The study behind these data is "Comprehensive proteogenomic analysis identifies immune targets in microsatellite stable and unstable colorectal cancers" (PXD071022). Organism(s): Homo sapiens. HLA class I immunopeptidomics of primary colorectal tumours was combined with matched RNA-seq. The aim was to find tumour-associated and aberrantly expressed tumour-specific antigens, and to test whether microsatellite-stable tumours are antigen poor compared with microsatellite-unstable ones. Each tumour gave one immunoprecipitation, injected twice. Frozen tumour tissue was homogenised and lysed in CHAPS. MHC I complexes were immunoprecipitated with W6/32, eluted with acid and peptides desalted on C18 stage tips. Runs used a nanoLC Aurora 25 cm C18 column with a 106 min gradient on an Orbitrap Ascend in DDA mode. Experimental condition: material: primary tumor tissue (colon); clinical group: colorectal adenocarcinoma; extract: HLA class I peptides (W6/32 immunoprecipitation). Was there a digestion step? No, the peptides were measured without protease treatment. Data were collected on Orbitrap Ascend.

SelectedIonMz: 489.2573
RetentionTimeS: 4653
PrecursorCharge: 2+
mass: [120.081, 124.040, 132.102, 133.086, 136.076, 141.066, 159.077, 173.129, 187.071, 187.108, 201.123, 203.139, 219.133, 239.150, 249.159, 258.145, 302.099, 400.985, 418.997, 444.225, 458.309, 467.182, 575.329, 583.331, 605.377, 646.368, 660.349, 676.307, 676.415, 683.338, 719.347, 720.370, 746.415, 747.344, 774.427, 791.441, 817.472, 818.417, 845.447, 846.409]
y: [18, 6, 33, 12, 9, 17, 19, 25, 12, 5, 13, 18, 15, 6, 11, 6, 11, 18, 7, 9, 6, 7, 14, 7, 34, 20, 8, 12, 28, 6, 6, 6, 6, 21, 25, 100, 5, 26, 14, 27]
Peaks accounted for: 132.102 y1, 458.309 y4, 605.377 y5, 676.415 y6, 791.441 y7, 187.071 b2, 302.099 b3, 676.307 b6, 747.344 b7, 846.409 b8, 159.077 a2, 719.347 a7, 818.417 a8, 120.081 F immonium
Putative IDs:
1. GEDAFRAVL - 99%
Formula: C43H68N12O14; Explained intensity: 54%; Bonds covered: 7 of 8; From protein: Probable helicase with zinc finger domain (HELZ, P42694); Residues: 91-99